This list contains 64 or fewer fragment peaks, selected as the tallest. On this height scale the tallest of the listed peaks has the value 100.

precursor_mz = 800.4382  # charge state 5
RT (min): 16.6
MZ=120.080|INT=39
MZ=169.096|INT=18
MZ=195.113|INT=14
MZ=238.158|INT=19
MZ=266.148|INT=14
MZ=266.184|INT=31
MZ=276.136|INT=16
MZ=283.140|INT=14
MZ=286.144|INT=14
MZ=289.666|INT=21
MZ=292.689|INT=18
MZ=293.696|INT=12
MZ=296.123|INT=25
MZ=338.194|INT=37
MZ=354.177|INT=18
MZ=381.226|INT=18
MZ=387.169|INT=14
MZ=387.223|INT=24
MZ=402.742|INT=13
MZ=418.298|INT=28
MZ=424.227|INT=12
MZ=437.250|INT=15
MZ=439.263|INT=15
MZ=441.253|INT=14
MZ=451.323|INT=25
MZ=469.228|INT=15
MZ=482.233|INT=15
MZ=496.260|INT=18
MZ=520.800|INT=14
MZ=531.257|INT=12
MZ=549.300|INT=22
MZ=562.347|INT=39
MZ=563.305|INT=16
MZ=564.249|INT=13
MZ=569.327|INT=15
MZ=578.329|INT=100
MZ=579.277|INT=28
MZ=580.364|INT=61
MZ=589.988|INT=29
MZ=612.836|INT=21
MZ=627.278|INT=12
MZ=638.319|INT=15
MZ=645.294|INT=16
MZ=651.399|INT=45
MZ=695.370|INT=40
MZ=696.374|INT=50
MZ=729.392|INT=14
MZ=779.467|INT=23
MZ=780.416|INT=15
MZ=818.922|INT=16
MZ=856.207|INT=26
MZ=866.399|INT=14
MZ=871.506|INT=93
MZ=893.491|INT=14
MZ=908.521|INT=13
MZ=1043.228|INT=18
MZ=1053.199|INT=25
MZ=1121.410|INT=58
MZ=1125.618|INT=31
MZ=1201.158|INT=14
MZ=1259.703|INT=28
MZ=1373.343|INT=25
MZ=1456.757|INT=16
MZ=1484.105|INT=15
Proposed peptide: (tmtpro)-LC(cam)PPVPGQALLDLVVSPPAPTDPSFAQFQAEK(tmtpro) (0.90)
PTMs: a TMTpro tag on the N-terminus, carbamidomethylation on C2 and a TMTpro tag on K32 | Formula: C171[13C]14H291N39[15N]4O52S | Calculated monoisotopic mass: 3997.1520 Da | Protein: Alanine aminotransferase 1 (GPT, P24298) | Taxon: Homo sapiens | Measured neutral mass: 3997.155 Da | Residues the ladder does not order: P3-V5, P6-D22, P23-F25, A26-F28
Identified fragments:
b2	578.33
b5	871.51
y2	580.36
y3	651.40
y2-18	562.35
F immonium	120.08
y7	1125.62
int PPAPTD	579.28
b1	418.30
y1	451.32
y4	779.47
y4-18^2	381.23
int PGQA	354.18
y7^2	563.31
y10	1456.76
int PPA	266.15
int PGQ	283.14
y5-18	908.52
int PSFAQ	531.26

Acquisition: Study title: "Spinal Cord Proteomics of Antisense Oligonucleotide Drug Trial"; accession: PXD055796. Derived from Homo sapiens. Sample details: run type: fraction series; material: spinal cord tissue; extract: high-pH reversed-phase peptide fraction; fraction: 23. Proteins were subjected to digestion with trypsin. Mass spectrometer Orbitrap Astral, fragmentation HCD.